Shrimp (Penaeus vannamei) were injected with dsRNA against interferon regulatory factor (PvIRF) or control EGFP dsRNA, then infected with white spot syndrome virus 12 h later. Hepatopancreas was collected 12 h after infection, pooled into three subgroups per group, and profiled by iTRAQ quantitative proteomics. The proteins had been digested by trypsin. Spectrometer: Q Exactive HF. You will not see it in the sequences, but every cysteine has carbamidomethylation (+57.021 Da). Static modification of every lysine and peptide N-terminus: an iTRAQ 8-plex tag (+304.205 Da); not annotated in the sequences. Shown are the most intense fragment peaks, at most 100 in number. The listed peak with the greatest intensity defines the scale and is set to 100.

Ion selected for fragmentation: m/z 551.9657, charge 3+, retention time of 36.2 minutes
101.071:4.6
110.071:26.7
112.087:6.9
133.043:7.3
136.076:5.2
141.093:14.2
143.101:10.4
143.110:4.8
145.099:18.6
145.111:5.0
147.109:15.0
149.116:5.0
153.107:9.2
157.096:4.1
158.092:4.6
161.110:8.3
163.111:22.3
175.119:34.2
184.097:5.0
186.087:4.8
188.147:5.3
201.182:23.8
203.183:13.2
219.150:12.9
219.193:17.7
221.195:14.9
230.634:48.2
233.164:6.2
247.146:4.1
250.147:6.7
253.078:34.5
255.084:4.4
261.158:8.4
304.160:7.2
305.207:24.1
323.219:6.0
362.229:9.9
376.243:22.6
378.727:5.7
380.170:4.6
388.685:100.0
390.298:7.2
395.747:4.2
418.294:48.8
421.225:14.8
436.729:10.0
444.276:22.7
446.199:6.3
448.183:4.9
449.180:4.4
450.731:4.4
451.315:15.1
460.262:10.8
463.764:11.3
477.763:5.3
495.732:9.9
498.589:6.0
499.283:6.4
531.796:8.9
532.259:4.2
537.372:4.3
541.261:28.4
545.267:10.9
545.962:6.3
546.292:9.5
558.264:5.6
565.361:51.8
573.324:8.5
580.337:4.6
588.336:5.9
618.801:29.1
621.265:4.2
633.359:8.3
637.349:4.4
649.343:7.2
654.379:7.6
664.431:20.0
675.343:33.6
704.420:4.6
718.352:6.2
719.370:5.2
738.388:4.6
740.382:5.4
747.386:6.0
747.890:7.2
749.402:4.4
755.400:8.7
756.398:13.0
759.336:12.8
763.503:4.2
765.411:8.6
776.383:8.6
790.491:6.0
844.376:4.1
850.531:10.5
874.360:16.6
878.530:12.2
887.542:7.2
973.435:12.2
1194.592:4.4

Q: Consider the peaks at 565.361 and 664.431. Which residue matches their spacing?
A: The separation is 99.070, consistent with valine (V) at residue mass 99.068.

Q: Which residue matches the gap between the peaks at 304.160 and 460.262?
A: Observed difference: 156.102. Matching residue: arginine (R). Residue mass: 156.101.

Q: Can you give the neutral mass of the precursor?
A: The expression (m/z − 1.00728) × 3 evaluates to 1652.875 Da.

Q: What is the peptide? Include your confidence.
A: IFVVDSNDRER (confident)

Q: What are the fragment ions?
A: y6++ at 388.685, b2 at 565.361, b1 at 418.294, y3++ at 230.634, y1 at 175.119, y10++ at 618.801, b3 at 664.431, y7-NH3 at 874.360, y6-NH3 at 759.336, b5 at 878.530, y8-NH3 at 973.435, y9++ at 545.267, y3 at 460.262, a5 at 850.531, y8++ at 495.732, precursor-NH3+++ at 546.292, a1 at 390.298, y2 at 304.160, Imm-R-NH3 at 112.087, y7++ at 446.199, precursor-H2O+++ at 545.962, y4-NH3 at 558.264, b10++ at 740.382, y1-NH3 at 158.092, y6-NH3++ at 380.170, a2 at 537.372, b4 at 763.503

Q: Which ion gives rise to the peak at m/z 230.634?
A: m/z 230.634 is labelled y3++, which refers to the last 3 residues (RER), charge 2+.

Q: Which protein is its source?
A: small monomeric GTPase (C7M84_010492, A0A3R7MW78), residues 156 to 166.

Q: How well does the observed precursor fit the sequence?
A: The computed m/z is 551.9669; the error is therefore -2.2 ppm.